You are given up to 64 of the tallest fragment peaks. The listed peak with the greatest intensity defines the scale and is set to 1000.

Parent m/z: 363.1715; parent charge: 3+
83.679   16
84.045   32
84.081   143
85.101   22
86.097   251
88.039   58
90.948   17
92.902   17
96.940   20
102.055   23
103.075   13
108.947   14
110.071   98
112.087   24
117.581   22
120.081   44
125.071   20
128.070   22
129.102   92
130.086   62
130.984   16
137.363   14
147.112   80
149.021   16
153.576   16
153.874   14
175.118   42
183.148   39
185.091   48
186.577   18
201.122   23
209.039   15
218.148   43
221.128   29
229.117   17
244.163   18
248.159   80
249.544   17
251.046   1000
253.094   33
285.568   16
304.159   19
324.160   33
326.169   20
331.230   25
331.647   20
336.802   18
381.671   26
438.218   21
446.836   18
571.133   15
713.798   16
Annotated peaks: y1+ +K at 147.112 | y2+ +T at 248.159 | y5++ +FHD at 324.160 | y6++ +D at 381.671 | y7++ +L at 438.218 | b3+ +DPL at 326.169 | y1-H2O+ at 129.102 | y1-NH3+ at 130.086 | a1+ at 88.039 | a2+ at 185.091 | imm(K-NH3) at 84.081 | imm(L/I) at 86.097 | imm(H) at 110.071 | imm(F) at 120.081
Candidate: DPLDFHDTK (confident)
Elemental formula: C48H70N12O17
Theoretical neutral mass: 1086.4982 Da
Precursor error: -5.1 ppm
Protein: Acetyl-coenzyme A carboxylase carboxyl transferase subunit beta (accD, A0A0K2GA92)
Position in protein: 82-90
Taxon: Nitrospira moscoviensis
Order not shown by the fragments: D1-P2, F5-D7

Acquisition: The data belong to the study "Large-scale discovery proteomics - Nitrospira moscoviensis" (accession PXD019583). Origin (species): Nitrospira moscoviensis. Experimental condition: run type: fraction series; strain: M-1; genome: NZ_CP011801.1; material: cells; medium: NOB mineral salts medium with nitrite; setting: membrane bioreactor, steady state; extract: soluble protein fraction, high pH reversed-phase fractionated; fraction: high pH fraction 2. The protein sample was treated with trypsin for digestion. The peptides were measured on Q Exactive.